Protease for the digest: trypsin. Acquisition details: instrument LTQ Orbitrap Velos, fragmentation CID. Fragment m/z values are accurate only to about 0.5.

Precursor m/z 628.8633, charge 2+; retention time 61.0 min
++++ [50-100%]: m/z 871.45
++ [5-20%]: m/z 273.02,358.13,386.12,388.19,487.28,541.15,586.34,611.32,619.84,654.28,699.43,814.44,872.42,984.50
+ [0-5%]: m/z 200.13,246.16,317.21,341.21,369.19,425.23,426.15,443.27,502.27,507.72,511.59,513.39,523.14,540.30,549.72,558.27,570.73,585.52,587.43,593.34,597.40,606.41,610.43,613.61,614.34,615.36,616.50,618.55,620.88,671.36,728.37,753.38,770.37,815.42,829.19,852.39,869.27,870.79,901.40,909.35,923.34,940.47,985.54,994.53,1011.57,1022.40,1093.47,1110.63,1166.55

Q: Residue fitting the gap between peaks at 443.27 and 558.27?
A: Here the gap is 115.00, a match for aspartate (D) with its residue mass of 115.03.

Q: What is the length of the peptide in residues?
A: Its length is 13 residues.

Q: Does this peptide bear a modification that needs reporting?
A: None.

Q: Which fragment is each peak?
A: y2 at 246.16, b3 at 273.02, y3 at 317.21, a4 at 358.13, b4-NH3 at 369.19, b4 at 386.12, y4 at 388.19, b5-NH3 at 426.15, b5 at 443.27, y5 at 487.28, b6-NH3 at 541.15, y11²⁺ at 549.72, b6 at 558.27, y6 at 586.34, y6 isotope at 587.43, precursor-H2O²⁺ at 619.84, b7-NH3 at 654.28, b7 at 671.36, y7 at 699.43, b8-NH3 at 753.38, b8 at 770.37, y8 at 814.44, y8 isotope at 815.42, b9-NH3 at 852.39, b9 at 869.27, y9 at 871.45, y9 isotope at 872.42, b10 at 940.47, y10 at 984.50, y10 isotope at 985.54, b11-NH3 at 994.53, b11 at 1011.57, b12 at 1110.63

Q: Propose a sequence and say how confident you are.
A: TGNIGDIVVAAVK - secure

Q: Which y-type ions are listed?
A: y2, y3, y4, y5, y6, y7, y8, y9, y10 and y11.

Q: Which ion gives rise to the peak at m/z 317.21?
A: The m/z 317.21 peak is y3, meaning the last 3 residues (AVK), charge 1+.

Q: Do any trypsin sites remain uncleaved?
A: No.

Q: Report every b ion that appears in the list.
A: b3, b4, b5, b6, b7, b8, b9, b10, b11 and b12.